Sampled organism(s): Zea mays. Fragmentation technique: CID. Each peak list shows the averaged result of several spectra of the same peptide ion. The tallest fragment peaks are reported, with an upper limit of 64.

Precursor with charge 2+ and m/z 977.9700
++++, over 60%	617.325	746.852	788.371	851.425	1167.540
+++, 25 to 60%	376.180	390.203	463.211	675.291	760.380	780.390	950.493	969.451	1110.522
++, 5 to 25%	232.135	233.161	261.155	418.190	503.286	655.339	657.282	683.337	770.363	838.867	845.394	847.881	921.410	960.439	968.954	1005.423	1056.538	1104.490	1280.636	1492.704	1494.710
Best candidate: LFDSPDIGC[Carbamidomethyl]VAYNLGTGR
Conf.: 99%
Mods: carbamidomethylation on C9 | Elemental formula: C85H131N23O28S | Bonds covered: 14 of 17
Explained peaks:
746.852 y_14++
851.425 y_8
788.371 b_7
1167.540 y_11
617.325 y_6
780.390 y_7
969.451 parent-NH3++
390.203 y_4
675.291 b_6
463.211 b_4
950.493 y_9
1110.522 y_10
376.180 b_3
760.380 a_7
847.881 y_16++
845.394 b_8
968.954 parent-H2O++
503.286 y_5
770.363 b_7-H2O
1104.490 b_10
1005.423 b_9
232.135 y_2
921.410 y_17++
657.282 b_6-H2O
261.155 b_2
1492.704 y_14
1280.636 y_12
233.161 a_2
838.867 y_16-H2O++